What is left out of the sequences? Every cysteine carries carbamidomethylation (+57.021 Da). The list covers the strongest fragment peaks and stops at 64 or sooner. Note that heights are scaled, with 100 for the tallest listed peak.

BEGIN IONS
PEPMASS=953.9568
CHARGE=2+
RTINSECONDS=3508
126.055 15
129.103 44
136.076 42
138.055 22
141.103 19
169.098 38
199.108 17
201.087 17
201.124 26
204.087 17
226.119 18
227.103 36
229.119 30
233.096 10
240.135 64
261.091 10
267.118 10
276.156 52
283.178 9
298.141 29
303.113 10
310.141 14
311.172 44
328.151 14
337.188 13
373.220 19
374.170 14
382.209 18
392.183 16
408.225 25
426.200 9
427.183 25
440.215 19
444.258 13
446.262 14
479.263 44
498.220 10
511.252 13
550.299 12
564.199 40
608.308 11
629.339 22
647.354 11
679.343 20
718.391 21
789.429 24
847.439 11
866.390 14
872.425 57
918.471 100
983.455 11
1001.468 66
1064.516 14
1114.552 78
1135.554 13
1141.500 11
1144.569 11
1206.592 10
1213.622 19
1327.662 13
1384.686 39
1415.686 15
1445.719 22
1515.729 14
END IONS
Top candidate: EVYMGNVIQ[+0.9840]GGEGQAPTR
P(correct): 0.99
Modifications: deamidation on Q9 | Calculated monoisotopic mass: 1905.8891 Da | Matched intensity: 32% | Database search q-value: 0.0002 | Protein's organism: Mus musculus
Peak assignments: 136.076 imm. Y, 201.124 a(2), 229.119 b(2), 303.113 internal-MGN, 373.220 y(3), 374.170 b(3)-H2O, 392.183 b(3), 444.258 y(4), 629.339 y(6), 872.425 y(9), 983.455 y(10)-H2O, 1001.468 y(10), 1114.552 y(11), 1213.622 y(12), 1327.662 y(13), 1384.686 y(14), 1515.729 y(15)

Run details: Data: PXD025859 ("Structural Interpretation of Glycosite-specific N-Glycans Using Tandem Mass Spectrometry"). The peptides result from digestion with trypsin. Acquisition details: instrument Orbitrap Fusion Lumos, fragmentation HCD.